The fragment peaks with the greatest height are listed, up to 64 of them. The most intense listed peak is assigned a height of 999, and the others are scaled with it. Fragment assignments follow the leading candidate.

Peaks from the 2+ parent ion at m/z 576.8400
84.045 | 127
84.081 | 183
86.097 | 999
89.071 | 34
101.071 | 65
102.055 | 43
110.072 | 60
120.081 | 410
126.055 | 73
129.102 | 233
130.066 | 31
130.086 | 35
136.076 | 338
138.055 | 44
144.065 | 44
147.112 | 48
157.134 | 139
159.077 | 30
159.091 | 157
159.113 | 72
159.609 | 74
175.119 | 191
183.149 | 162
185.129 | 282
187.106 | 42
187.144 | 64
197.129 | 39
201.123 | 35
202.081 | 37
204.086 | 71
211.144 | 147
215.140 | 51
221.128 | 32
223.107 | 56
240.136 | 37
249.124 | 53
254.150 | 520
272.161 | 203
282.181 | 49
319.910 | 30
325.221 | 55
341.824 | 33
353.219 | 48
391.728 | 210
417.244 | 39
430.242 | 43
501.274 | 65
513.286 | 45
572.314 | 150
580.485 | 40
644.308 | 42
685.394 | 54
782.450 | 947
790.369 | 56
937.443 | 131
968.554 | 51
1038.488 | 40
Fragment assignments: 175.119 y(1) +R, 430.242 y(4) +SPA, 501.274 y(5) +A, 572.314 y(6) +A, 685.394 y(7) +L, 782.450 y(8) +P, 391.728 y(8)^2+, 968.554 y(10) +SV, 185.129 b(2) +IA, 272.161 b(3) +S, 254.150 b(3)-18, 353.219 b(4)-18, 157.134 a(2), 159.077 internal-AS, 159.113 internal-SV-28, 183.149 internal-PL-28, 187.106 internal-SV, 197.129 internal-VP, 211.144 internal-PL, 282.181 internal-PLA, 86.097 imm(L/I)
Top candidate: IASVPLAASPAR - 0.99
Modifications: none
Chemical formula: C51H89N15O15
Error: -0.7 ppm
Bond coverage: 8 of 11
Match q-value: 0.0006
Protein: Neuronal pentraxin receptor (NPTXR, O95502)
Position in protein: 23-34
Taxon: Homo sapiens
Termini: one end was not made by the enzyme

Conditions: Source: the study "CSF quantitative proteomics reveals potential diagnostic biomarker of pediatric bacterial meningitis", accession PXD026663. Species: Homo sapiens. Experimental condition: material: cerebrospinal fluid. The sample was digested using trypsin. Acquisition was done on Q Exactive. The peak lists were processed by MaxQuant, which moves fragments of known charge to their 1+ m/z.